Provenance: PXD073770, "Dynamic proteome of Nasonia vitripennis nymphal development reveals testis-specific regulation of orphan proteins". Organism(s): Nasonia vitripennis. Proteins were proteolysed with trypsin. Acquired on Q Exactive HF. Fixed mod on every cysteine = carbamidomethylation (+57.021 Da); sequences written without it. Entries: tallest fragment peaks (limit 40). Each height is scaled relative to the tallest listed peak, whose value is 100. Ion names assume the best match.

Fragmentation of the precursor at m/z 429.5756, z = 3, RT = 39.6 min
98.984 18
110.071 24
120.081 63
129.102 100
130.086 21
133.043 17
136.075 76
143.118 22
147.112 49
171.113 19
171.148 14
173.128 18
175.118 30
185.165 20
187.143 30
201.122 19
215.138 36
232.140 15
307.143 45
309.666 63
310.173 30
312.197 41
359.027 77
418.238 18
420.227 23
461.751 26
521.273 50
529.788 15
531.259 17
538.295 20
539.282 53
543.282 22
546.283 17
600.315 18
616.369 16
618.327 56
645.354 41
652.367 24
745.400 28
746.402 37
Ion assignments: 147.112 [y1], 307.143 [y2], 420.227 [y3], 521.273 [y4], 618.327 [y5], 309.666 [y5^2], 129.102 [y1-18], 130.086 [y1-17], 600.315 [y5-18], 538.295 [b5-18], 539.282 [b5-17], 652.367 [b6-17], 133.043 [imm. C(cam)]
Peptide matches:
* QAIKDLPTLCK, probability 0.99
Modifications: only the fixed ones; Theoretical neutral mass: 1285.7064 Da; Error: -1.1 ppm; Intensity explained: 41%; Measured neutral mass: 1285.705 Da; Stretches of unproven order: Q1-L6